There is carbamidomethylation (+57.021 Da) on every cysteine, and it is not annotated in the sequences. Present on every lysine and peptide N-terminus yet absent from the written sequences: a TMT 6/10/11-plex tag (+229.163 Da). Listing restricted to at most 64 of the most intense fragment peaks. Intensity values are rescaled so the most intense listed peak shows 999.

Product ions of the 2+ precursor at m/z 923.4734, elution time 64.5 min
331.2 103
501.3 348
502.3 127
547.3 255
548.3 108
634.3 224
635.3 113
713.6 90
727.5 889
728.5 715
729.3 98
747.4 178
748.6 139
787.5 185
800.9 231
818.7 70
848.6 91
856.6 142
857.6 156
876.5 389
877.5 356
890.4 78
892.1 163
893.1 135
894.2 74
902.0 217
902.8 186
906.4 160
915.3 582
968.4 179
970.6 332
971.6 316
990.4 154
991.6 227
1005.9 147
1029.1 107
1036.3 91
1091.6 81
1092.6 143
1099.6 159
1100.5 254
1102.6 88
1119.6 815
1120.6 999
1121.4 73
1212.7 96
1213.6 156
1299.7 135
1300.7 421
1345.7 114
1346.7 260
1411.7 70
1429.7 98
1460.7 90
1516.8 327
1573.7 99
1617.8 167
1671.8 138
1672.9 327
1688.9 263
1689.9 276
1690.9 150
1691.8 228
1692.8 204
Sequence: TSESLENEPENLVR [99%]
Calculated monoisotopic mass: 1844.9319 Da; Backbone bonds with an ion: 9 of 13; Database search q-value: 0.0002; From protein: Chromodomain-helicase-DNA-binding protein 6 (CHD6, Q8TD26); Organism: Homo sapiens; Observed mass: 1844.932 Da; Stretches of unproven order: S2-E3, P9-E10, N11-V13
Fragment ions: b1 = 331.2, y4 = 501.3, y4+i = 502.3, b3 = 547.3, b3+i = 548.3, b4 = 634.3, b4+i = 635.3, y6 = 727.5, b5 = 747.4, a6 = 848.6, y7 = 856.6, b6 = 876.5, parent-NH3^2 = 915.3, y8 = 970.6, b7 = 990.4, a8 = 1091.6, y9 = 1099.6, b8-NH3 = 1102.6, b8 = 1119.6, y10 = 1212.7, y11 = 1299.7, b10 = 1345.7, y12-NH3 = 1411.7, b13 = 1671.8

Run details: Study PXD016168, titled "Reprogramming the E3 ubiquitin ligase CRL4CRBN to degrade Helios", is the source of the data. The sample originates from Homo sapiens. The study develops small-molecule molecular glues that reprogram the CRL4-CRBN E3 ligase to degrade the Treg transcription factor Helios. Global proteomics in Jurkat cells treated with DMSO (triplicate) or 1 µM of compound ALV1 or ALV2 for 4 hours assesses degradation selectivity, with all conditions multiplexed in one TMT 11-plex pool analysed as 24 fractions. Proteins were digested with trypsin. Instrument = Orbitrap Fusion Lumos; fragmentation = CID. The fragment scans are low resolution (about ±0.5 m/z).